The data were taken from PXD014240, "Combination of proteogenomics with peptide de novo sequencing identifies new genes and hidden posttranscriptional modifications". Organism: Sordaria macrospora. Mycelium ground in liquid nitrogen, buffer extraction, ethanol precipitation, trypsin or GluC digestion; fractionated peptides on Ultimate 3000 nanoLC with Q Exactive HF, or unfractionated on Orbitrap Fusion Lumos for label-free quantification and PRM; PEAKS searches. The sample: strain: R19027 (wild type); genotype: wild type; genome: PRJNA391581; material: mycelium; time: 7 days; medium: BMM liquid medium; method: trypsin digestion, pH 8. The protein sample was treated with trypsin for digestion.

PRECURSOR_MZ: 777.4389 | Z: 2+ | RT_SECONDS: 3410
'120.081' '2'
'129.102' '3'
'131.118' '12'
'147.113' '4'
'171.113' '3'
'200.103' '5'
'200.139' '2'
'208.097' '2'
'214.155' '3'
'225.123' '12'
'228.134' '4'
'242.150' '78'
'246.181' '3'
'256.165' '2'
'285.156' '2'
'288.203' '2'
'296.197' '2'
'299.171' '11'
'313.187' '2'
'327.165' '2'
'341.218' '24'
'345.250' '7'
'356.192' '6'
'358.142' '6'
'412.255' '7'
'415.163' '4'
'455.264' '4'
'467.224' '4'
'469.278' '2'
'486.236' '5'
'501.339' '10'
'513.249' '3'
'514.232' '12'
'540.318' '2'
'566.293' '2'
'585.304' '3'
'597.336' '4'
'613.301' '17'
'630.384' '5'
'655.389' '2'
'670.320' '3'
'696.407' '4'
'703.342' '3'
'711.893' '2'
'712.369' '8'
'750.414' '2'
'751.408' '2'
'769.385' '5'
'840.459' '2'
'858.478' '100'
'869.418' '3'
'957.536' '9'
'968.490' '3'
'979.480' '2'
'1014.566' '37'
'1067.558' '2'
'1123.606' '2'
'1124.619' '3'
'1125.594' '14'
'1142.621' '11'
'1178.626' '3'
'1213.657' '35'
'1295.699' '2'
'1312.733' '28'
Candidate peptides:
#1 IQVAQGVPMEGVVVK	very strong
Matched intensity: 85% | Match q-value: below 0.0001 | Taxon: Sordaria macrospora | Observed mass: 1552.863 Da | Order not shown by the fragments: I1-Q2, P8-M9, G11-V12
Explained peaks:
| m/z | ion |
|---|---|
| 147.113 | y1 |
| 246.181 | y2 |
| 345.250 | y3 |
| 501.339 | y5 |
| 630.384 | y6 |
| 858.478 | y8 |
| 957.536 | y9 |
| 1014.566 | y10 |
| 1142.621 | y11 |
| 1213.657 | y12 |
| 1312.733 | y13 |
| 242.150 | b2 |
| 341.218 | b3 |
| 412.255 | b4 |
| 540.318 | b5 |
| 597.336 | b6 |
| 696.407 | b7 |
| 129.102 | y1-18 |
| 840.459 | y8-18 |
| 1124.619 | y11-18 |
| 1125.594 | y11-17 |
| 1295.699 | y13-17 |
| 711.893 | y14-18^2 |
| 225.123 | b2-17 |
| 214.155 | a2 |
| 171.113 | VA internal |
| 200.103 | AQ internal |
| 200.139 | QV-28 internal |
| 228.134 | QV internal |
| 256.165 | GVV internal |
| 285.156 | QGV internal |
| 299.171 | QVA internal |
| 356.192 | VAQG internal |
| 358.142 | PME internal |
| 415.163 | PMEG internal |
| 514.232 | PMEGV internal |
| 613.301 | PMEGVV internal |